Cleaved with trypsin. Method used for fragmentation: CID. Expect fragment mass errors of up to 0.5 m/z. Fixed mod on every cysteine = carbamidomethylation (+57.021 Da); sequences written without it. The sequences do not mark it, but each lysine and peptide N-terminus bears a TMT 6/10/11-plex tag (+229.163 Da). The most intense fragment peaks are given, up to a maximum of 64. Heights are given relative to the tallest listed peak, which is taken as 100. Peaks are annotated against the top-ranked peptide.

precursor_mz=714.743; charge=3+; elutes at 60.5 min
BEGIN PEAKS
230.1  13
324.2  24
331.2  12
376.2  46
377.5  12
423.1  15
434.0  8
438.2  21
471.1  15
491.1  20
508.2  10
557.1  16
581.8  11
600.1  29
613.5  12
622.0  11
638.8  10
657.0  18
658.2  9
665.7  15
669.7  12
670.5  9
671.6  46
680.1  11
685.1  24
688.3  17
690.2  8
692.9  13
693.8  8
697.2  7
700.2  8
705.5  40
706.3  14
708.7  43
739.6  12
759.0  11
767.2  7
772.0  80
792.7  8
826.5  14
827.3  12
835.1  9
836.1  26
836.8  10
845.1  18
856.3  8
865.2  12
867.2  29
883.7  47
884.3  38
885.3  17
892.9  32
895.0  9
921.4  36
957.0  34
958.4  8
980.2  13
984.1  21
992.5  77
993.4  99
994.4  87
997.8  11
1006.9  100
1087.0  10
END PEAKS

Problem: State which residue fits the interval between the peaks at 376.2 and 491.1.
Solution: The gap equals 114.9 and corresponds to aspartate (D), which has a residue mass of 115.0.

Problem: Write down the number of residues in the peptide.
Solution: Number of residues: 16.

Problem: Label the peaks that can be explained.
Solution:
376.2  y1
491.1  y2
324.2  y3^2
438.2  y5^2
581.8  y8^2
772.0  y12^2
836.8  y13^2
892.9  y14^2
921.4  y15^2
471.1  b3
600.1  b4
657.0  b5
867.2  b7
434.0  b7^2
826.5  b14^2
883.7  b15^2
708.7  p-H2O^3

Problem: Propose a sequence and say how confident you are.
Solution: AGIEGPLLASEVERDK
Assignment confidence: secure

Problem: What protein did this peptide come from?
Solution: Protein SON (Son, Q9QX47), residues 1775 to 1790.